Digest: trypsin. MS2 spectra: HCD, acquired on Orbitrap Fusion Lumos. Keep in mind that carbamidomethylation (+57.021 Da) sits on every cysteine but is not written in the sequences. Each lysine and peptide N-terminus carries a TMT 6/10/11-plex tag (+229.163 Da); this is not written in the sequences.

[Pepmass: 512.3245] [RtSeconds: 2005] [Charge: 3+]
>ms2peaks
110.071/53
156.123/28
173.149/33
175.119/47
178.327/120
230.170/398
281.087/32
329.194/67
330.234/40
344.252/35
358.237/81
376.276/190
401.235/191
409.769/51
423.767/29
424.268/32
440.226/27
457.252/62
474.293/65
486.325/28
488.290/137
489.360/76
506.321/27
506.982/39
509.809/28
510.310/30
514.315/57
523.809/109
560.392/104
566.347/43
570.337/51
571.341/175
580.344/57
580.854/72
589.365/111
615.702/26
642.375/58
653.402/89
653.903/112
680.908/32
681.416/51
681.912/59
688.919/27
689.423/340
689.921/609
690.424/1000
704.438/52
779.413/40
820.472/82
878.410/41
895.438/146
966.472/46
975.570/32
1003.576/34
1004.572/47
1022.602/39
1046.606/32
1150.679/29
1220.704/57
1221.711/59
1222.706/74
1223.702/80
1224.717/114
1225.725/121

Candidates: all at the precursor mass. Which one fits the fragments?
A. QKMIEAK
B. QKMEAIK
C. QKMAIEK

It's B: QKMEAIK.

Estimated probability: 98%
Fragment assignments:
230.17 → tag ion
330.23 → a1
376.28 → y1
423.77 → b3^2
488.29 → b4^2
489.36 → y2
506.32 → p-18^3
523.81 → b5^2
560.39 → y3
571.34 → b6-18^2
580.34 → b6^2
580.85 → y6-17^2
589.37 → y6^2
820.47 → y5
975.57 → b4
1046.61 → b5